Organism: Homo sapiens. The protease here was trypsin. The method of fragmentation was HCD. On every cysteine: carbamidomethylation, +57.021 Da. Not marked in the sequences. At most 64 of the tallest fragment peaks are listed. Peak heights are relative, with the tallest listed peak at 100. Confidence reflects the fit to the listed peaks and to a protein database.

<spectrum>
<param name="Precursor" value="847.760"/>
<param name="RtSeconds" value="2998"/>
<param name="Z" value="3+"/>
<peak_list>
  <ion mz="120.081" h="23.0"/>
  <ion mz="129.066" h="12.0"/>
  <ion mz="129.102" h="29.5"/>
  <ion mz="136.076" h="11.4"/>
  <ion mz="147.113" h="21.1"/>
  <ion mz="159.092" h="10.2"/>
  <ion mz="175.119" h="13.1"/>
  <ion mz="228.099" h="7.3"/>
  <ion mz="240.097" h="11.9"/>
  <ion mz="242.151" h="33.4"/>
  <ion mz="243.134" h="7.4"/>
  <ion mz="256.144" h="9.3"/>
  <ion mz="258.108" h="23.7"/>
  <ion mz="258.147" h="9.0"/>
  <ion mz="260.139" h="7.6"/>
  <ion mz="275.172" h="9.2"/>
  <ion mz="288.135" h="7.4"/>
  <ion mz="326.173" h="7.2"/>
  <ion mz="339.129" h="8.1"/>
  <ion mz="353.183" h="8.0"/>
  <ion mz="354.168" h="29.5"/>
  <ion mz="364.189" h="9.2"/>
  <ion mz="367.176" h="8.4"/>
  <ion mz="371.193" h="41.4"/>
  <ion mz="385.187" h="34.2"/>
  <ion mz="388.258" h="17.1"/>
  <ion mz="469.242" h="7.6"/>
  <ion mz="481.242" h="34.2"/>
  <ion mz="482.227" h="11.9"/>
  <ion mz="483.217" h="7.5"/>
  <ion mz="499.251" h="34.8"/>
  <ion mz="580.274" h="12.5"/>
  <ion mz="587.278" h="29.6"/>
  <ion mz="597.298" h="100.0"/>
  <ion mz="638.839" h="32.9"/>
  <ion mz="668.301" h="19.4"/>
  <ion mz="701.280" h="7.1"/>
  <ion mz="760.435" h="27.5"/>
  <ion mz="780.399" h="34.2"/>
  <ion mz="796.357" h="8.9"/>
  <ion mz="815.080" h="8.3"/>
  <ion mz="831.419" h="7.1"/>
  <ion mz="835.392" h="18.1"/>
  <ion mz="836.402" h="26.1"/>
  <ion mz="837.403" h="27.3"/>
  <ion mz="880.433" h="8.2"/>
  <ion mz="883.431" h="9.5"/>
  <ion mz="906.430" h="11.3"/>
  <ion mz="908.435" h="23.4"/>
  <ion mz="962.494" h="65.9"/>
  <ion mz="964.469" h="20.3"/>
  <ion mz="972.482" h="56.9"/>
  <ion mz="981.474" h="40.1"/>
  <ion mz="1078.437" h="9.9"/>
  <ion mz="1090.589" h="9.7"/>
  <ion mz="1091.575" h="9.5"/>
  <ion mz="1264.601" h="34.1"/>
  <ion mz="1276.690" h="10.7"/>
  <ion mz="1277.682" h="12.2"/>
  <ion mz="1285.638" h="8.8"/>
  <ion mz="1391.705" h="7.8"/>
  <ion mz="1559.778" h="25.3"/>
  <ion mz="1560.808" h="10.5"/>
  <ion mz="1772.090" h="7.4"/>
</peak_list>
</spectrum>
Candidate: [+42.0106]-GQELQPWTPADWKDSPQFLQK, very likely
Chemical formula: C117H169N29O35
Theoretical neutral mass: 2540.2336 Da
Backbone bonds with an ion: 11 of 20
Protein match: Trehalase (TREH, O43280)
Location: 98-118
Taxon: Homo sapiens
Fragment matches:
y1: 147.113
y2: 275.172
y3: 388.258
y6: 760.435
y8: 962.494
y9: 1090.589
y10: 1276.690
y10^2: 638.839
y11: 1391.705
y13: 1559.778
y13^2: 780.399
y16^2: 972.482
b2: 228.099
y1-18: 129.102
y2-17: 258.147
b3-18: 339.129
b5-18: 580.274
b8-18: 964.469
int(QEL-18): 353.183
int(PWT-18): 367.176
int(QEL): 371.193
int(PWT): 385.187
int(QELQ): 499.251
int(PWTPAD): 668.301
immonium F: 120.081
immonium W: 159.092